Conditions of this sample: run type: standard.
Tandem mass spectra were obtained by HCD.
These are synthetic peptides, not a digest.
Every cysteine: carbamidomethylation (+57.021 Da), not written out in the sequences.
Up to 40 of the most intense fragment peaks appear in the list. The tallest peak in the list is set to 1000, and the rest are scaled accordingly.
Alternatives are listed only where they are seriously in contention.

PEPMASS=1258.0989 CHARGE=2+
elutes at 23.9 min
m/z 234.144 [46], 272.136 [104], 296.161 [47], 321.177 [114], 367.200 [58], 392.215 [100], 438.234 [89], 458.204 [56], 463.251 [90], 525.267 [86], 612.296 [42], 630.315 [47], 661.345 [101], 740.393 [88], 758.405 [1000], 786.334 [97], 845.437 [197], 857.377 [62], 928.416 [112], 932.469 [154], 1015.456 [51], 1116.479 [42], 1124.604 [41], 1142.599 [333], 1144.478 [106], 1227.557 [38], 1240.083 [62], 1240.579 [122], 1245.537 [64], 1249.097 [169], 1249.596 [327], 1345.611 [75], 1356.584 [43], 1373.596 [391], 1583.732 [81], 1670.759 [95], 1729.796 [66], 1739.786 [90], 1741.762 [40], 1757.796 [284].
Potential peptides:
1) RDGEAQEAASETQPLSSPPTAASSK (99%)
Calculated mass: 2514.1834 Da
Intensity explained: 91%
Cleavages seen: 17 of 24
Measured neutral mass: 2514.183 Da
Order not fixed by the main ion series: R1-D2, G3-E4, A5-E7, P14-L15, P19-T20, S24-K25
Peak identities:
- y8, 758.405
- b13, 1373.596
- y12, 1142.599
- p-NH3^2, 1249.596
- b17, 1757.796
- y9, 845.437
- p-H2O^2, 1249.097
- y10, 932.469
- y3, 321.177
- b9, 928.416
- b11, 1144.478
- b2, 272.136
- y7, 661.345
- y4, 392.215
- b7, 786.334
- b16, 1670.759
- y5, 463.251
- b17-H2O, 1739.786
- internal PPTAA, 438.234
- y8-H2O, 740.393
- internal PPTAAS, 525.267
- b15, 1583.732
- a17, 1729.796
- b12, 1245.537
- b8, 857.377
- internal PPTA, 367.200
- b4, 458.204
- b10, 1015.456
- internal PPT, 296.161
- y2, 234.144
- b13-NH3, 1356.584
- y12-H2O, 1124.604